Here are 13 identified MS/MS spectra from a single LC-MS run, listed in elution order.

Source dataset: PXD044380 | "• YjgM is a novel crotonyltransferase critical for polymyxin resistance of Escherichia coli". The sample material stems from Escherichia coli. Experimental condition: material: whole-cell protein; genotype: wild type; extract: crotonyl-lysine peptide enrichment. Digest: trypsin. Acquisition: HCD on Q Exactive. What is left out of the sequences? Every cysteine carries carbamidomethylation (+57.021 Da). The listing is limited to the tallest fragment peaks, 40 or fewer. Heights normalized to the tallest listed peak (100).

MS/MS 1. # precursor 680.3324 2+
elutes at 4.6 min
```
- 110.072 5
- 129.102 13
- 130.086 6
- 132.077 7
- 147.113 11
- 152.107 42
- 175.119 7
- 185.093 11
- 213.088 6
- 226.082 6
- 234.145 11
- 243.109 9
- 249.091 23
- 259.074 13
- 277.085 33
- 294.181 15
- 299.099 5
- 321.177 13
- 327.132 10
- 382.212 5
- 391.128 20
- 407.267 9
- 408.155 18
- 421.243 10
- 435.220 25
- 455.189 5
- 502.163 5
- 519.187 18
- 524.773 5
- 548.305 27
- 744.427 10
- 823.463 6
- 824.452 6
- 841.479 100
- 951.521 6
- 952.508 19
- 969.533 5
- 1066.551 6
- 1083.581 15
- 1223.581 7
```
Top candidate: M(ox)ENQPK(cr)LNSSK, 0.99
Molecular formula: C56H94N16O21S
Precursor mass error: +0.2 ppm
Taxon: Escherichia coli
Observed mass: 1358.650 Da
Fragment annotation: 129.102 y1-18, 130.086 y1-17, 147.113 y1, 213.088 b2-64, 234.145 y2, 243.109 int(NQ), 249.091 a2, 259.074 b2-18, 277.085 b2, 294.181 int(PK(cr)), 321.177 y3, 327.132 b3-64, 391.128 b3, 407.267 int(PK(cr)L), 421.243 y7^2+, 435.220 y4, 455.189 b4-64, 502.163 b4-17, 519.187 b4, 548.305 y5, 744.427 y6, 823.463 y7-18, 824.452 y7-17, 841.479 y7, 951.521 y8-18, 952.508 y8-17, 969.533 y8, 1066.551 y9-17, 1083.581 y9

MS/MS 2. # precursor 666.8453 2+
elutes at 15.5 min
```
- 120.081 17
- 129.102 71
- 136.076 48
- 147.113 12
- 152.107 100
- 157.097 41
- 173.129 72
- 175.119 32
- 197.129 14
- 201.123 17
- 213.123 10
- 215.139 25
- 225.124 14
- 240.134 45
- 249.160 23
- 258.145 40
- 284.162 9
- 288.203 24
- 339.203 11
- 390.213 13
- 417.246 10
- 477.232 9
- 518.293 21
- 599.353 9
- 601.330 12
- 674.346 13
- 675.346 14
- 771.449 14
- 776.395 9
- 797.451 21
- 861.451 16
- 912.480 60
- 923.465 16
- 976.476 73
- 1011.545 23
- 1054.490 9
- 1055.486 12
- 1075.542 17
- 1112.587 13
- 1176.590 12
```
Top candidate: GVTVDK(cr)M(ox)TELR, 0.99
Molecular formula: C56H97N15O20S
Precursor mass error: +0.4 ppm
Taxon: Escherichia coli
Observed mass: 1331.676 Da
Fragment annotation: 129.102 a2, 157.097 b2, 173.129 int(VT-28), 175.119 y1, 201.123 int(VT), 240.134 b3-18, 258.145 b3, 288.203 y2, 339.203 b4-18, 417.246 y3, 518.293 y4, 601.330 y5-64, 797.451 y6-64, 861.451 y6, 912.480 y7-64, 976.476 y7, 1011.545 y8-64, 1075.542 y8, 1176.590 y9

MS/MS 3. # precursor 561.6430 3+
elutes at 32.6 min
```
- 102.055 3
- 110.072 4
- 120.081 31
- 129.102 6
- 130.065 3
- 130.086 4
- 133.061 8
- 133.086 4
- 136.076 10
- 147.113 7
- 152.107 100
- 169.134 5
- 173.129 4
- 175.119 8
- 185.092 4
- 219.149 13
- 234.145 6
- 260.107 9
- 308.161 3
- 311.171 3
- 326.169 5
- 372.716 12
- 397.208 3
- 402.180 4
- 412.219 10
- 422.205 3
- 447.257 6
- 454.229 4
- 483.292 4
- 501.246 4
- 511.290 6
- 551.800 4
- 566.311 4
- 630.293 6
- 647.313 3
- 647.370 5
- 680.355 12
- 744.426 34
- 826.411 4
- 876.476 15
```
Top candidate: VCLGAEK(cr)IPSINVSK, 0.99
Molecular formula: C74H127N19O23S
Precursor mass error: -0.1 ppm
Taxon: Escherichia coli
Observed mass: 1681.907 Da
Fragment annotation: 102.055 imm E, 129.102 y1-18, 130.086 y1-17, 147.113 y1, 234.145 y2, 260.107 b2, 372.716 y7^2+, 397.208 int(AEK(cr)), 402.180 int(CLGA), 412.219 int(PSIN), 447.257 y4, 454.229 int(GAEK(cr)), 501.246 b5, 511.290 int(PSINV), 630.293 b6, 647.370 y6, 744.426 y7, 826.411 b7

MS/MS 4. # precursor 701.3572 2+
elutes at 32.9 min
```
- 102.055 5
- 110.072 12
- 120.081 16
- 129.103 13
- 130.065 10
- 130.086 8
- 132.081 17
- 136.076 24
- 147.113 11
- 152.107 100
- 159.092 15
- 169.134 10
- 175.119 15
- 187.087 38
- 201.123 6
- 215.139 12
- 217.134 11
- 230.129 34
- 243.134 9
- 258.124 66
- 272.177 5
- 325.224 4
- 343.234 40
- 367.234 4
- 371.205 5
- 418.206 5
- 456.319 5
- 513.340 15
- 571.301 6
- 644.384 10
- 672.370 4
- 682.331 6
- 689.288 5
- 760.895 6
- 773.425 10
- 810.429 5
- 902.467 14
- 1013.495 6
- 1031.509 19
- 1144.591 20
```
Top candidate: AWLEEEMGIK(cr)K, 0.99
Molecular formula: C64H100N14O19S
Precursor mass error: -0.8 ppm
Taxon: Escherichia coli
Observed mass: 1400.700 Da
Fragment annotation: 102.055 imm E, 129.103 y1-18, 130.086 y1-17, 147.113 y1, 159.092 imm W, 215.139 int(LE-28), 230.129 a2, 243.134 int(LE), 258.124 b2, 325.224 y2-18, 343.234 y2, 367.234 int(GIK(cr)), 371.205 b3, 456.319 y3, 513.340 y4, 644.384 y5, 773.425 y6, 902.467 y7, 1013.495 y8-18, 1031.509 y8, 1144.591 y9

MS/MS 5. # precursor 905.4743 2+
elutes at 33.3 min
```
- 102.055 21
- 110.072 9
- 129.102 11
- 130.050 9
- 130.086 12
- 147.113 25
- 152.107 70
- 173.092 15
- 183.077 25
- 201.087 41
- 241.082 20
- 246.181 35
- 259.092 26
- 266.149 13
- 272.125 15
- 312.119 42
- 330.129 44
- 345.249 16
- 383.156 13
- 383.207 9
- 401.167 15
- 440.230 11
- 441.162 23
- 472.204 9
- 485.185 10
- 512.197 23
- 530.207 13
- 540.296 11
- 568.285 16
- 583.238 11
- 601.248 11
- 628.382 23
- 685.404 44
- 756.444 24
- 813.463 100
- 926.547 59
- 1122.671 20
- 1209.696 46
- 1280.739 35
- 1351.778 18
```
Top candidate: EAEEAASK(cr)IGAGPWVVK, 0.99
Molecular formula: C82H128N20O26
Precursor mass error: +1.8 ppm
Taxon: Escherichia coli
Observed mass: 1808.934 Da
Fragment annotation: 102.055 a1, 129.102 y1-18, 130.086 y1-17, 147.113 y1, 173.092 a2, 183.077 b2-18, 201.087 b2, 241.082 int(EE-18), 246.181 y2, 259.092 int(EE), 272.125 int(EAA), 312.119 b3-18, 330.129 b3, 345.249 y3, 383.207 int(PWV), 401.167 int(AEEA), 440.230 int(GPWV), 441.162 b4-18, 512.197 b5-18, 530.207 b5, 583.238 b6-18, 601.248 b6, 628.382 y5, 685.404 y6, 756.444 y7, 813.463 y8, 926.547 y9, 1122.671 y10, 1209.696 y11, 1280.739 y12, 1351.778 y13

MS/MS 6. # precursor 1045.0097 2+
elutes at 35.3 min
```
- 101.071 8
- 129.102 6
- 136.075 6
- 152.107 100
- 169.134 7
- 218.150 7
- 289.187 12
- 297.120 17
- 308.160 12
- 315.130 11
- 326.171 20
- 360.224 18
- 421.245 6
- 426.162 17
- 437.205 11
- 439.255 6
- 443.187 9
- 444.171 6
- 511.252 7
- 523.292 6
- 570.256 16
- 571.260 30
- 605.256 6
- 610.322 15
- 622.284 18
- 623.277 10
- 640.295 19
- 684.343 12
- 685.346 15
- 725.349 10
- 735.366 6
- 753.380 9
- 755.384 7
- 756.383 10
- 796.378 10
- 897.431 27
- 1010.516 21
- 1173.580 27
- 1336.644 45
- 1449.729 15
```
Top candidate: EGQEK(cr)IYYITADSYAAAK, 0.99
Molecular formula: C95H141N21O32
Precursor mass error: -0.1 ppm
Taxon: Escherichia coli
Observed mass: 2088.005 Da
Fragment annotation: 101.071 imm Q, 129.102 y1-18, 136.075 imm Y, 218.150 y2, 289.187 y3, 297.120 b3-18, 308.160 int(EK(cr)-18), 315.130 b3, 326.171 int(EK(cr)), 360.224 y4, 421.245 int(EK(cr)I-18), 426.162 b4-18, 439.255 int(EK(cr)I), 444.171 b4, 511.252 int(GQEK(cr)), 523.292 y5, 610.322 y6, 622.284 b5-18, 640.295 b5, 725.349 y7, 735.366 b6-18, 753.380 b6, 796.378 y8, 897.431 y9, 1010.516 y10, 1173.580 y11, 1336.644 y12, 1449.729 y13

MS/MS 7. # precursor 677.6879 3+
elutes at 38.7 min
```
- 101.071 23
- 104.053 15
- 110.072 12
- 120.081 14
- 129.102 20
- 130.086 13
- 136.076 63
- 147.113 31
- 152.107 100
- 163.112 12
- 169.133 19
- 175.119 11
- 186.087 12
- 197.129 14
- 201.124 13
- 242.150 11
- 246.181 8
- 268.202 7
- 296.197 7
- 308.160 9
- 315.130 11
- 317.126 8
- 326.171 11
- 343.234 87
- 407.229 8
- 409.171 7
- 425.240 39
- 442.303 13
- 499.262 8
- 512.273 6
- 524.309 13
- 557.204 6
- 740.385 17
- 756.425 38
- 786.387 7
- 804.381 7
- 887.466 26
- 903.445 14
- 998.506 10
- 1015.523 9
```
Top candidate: VEK(cr)VTDYLQMGQEVPVK, 0.99
Molecular formula: C91H147N21O29S
Precursor mass error: +1.2 ppm
Taxon: Escherichia coli
Observed mass: 2030.042 Da
Fragment annotation: 101.071 imm Q, 104.053 imm M, 129.102 y1-18, 130.086 y1-17, 136.076 imm Y, 147.113 y1, 169.133 int(VP-28), 186.087 int(GQ), 197.129 int(VP), 201.124 a2, 242.150 int(LQ), 246.181 y2, 268.202 int(K(cr)V-28), 296.197 int(K(cr)V), 308.160 int(EK(cr)-18), 315.130 int(GQE), 317.126 int(QMG), 326.171 int(EK(cr)), 343.234 y3, 407.229 b3-18, 425.240 b3, 442.303 y4, 499.262 y9-18^2+, 512.273 int(K(cr)VTD), 524.309 b4, 740.385 b6, 756.425 y7, 887.466 y8, 903.445 b7, 1015.523 y9

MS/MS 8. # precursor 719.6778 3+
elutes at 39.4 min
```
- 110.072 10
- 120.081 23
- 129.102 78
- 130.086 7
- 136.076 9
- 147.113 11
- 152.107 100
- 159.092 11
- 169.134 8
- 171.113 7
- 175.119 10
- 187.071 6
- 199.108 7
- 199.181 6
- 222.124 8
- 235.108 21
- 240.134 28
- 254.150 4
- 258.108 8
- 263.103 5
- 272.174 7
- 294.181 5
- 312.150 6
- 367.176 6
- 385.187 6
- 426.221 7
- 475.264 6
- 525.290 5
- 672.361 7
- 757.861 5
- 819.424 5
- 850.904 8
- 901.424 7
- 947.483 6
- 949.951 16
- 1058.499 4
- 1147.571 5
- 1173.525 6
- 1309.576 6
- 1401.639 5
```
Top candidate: DFGSVDNFKAEFEK(cr)AAASR, 0.90
Molecular formula: C96H141N25O32
Precursor mass error: -2.7 ppm
Taxon: Escherichia coli
Observed mass: 2156.012 Da
Fragment annotation: 120.081 imm F, 175.119 y1, 235.108 a2, 263.103 b2, 475.264 y5, 947.483 y8, 1147.571 y10

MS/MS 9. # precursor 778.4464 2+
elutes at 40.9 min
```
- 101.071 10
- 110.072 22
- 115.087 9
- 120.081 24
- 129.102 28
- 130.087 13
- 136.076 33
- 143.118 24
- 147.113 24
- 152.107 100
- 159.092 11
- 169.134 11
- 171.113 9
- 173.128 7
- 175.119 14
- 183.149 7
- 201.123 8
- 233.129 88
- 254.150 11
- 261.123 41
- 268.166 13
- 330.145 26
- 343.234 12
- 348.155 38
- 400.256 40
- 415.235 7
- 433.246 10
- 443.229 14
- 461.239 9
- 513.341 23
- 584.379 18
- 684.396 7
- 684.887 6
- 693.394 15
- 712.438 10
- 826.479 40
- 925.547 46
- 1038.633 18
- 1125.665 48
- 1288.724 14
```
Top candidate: GLPYSIVNQALGK(cr)K, 0.99
Molecular formula: C72H118N18O20
Precursor mass error: +0.8 ppm
Taxon: Escherichia coli
Observed mass: 1554.878 Da
Fragment annotation: 101.071 imm Q, 129.102 y1-18, 130.087 y1-17, 136.076 imm Y, 143.118 a2, 147.113 y1, 171.113 b2, 173.128 int(SI-28), 201.123 int(SI), 233.129 int(PY-28), 254.150 int(GK(cr)), 261.123 int(PY), 268.166 b3, 330.145 int(PYS-18), 343.234 y2, 348.155 int(PYS), 400.256 y3, 461.239 int(LPYS), 513.341 y4, 584.379 y5, 684.887 y12-17^2+, 693.394 y12^2+, 712.438 y6, 826.479 y7, 925.547 y8, 1038.633 y9, 1125.665 y10, 1288.724 y11

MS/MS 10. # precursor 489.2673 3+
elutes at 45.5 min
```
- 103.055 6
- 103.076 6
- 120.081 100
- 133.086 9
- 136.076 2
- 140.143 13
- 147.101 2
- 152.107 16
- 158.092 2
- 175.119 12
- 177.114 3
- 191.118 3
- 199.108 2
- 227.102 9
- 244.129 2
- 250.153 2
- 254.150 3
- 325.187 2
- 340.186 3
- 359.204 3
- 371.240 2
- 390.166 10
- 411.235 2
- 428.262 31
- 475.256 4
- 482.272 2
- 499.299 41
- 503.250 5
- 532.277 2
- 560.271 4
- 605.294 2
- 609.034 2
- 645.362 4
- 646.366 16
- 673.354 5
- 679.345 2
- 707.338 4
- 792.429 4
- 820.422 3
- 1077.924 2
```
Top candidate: LPEYLGFFAGK(cr)R, 0.99
Molecular formula: C72H104N16O17
Precursor mass error: +2.4 ppm
Taxon: Escherichia coli
Observed mass: 1464.780 Da
Fragment annotation: 120.081 imm F, 136.076 imm Y, 158.092 y1-17, 175.119 y1, 199.108 int(PE-28), 227.102 int(PE), 250.153 y4^2+, 254.150 int(GK(cr)), 325.187 int(AGK(cr)), 340.186 b3, 371.240 y2, 390.166 int(PEY), 411.235 y3-17, 428.262 y3, 475.256 a4, 482.272 y8^2+, 499.299 y4, 503.250 b4, 560.271 int(PEYLG), 645.362 a6, 646.366 y5, 673.354 b6, 707.338 int(PEYLGF), 792.429 a7, 820.422 b7

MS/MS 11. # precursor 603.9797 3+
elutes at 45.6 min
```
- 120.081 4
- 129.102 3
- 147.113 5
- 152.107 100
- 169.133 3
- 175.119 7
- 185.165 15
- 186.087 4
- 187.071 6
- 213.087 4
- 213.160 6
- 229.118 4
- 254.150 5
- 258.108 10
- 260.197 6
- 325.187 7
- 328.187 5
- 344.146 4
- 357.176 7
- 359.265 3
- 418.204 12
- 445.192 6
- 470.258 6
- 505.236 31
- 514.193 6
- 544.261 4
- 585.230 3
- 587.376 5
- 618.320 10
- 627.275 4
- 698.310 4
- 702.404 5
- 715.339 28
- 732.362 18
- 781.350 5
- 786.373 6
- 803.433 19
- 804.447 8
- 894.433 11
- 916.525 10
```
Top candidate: LPDWDAK(cr)IANLSGGER, 0.90
Molecular formula: C80H124N22O26
Precursor mass error: +6.4 ppm
Taxon: Escherichia coli
Observed mass: 1808.917 Da
Fragment annotation: 175.119 y1, 418.204 y4, 505.236 y5, 514.193 int(PDWD), 585.230 int(PDWDA), 618.320 y6, 627.275 b5, 698.310 b6, 715.339 y7-17, 732.362 y7, 781.350 int(PDWDAK(cr)), 786.373 y8-17, 894.433 b7

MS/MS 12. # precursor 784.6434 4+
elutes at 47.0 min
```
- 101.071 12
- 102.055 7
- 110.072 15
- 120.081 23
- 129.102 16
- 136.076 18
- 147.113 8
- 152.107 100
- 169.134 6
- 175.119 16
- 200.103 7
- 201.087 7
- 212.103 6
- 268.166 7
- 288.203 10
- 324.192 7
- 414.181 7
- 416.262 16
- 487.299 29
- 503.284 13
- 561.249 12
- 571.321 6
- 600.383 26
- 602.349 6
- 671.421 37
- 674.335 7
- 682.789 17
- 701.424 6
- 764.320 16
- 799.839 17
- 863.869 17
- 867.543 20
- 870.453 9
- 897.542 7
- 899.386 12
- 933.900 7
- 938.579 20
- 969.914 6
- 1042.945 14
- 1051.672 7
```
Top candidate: AEEHISSSHGDVDYAQASAELAK(cr)AIAQLR, 0.90
Molecular formula: C134H211N39O48
Precursor mass error: +5.6 ppm
Taxon: Escherichia coli
Observed mass: 3134.544 Da
Fragment annotation: 101.071 imm Q, 102.055 imm E, 110.072 imm H, 136.076 imm Y, 175.119 y1, 200.103 int(AQ), 201.087 b2, 268.166 int(AK(cr)), 288.203 y2, 416.262 y3, 487.299 y4, 600.383 y5, 671.421 y6, 682.789 b13^2+, 764.320 b14^2+, 799.839 b15^2+, 863.869 b16^2+, 867.543 y7, 899.386 b17^2+, 933.900 b18-18^2+, 938.579 y8, 969.914 b19-17^2+, 1042.945 b20^2+, 1051.672 y9

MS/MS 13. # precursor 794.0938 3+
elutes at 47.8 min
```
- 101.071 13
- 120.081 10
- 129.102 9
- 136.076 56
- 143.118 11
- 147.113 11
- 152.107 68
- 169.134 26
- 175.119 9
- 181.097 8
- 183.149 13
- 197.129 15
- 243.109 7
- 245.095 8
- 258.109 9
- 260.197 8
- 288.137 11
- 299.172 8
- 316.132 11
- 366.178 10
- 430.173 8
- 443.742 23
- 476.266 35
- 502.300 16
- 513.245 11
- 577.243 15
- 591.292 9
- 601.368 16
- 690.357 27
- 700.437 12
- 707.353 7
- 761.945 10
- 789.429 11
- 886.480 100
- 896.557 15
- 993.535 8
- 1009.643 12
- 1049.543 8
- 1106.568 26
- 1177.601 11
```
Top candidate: GIQEQLK(cr)AGPLAGYPVVDMGIR, 0.99
Molecular formula: C107H174N28O31S
Precursor mass error: -1.0 ppm
Taxon: Escherichia coli
Observed mass: 2379.260 Da
Fragment annotation: 101.071 imm Q, 136.076 imm Y, 143.118 a2, 169.134 int(PV-28), 175.119 y1, 197.129 int(PV), 258.109 int(QE), 299.172 b3, 443.742 y8^2+, 476.266 y4, 591.292 y5, 690.357 y6, 789.429 y7, 886.480 y8, 993.535 b9, 1049.543 y9, 1106.568 y10, 1177.601 y11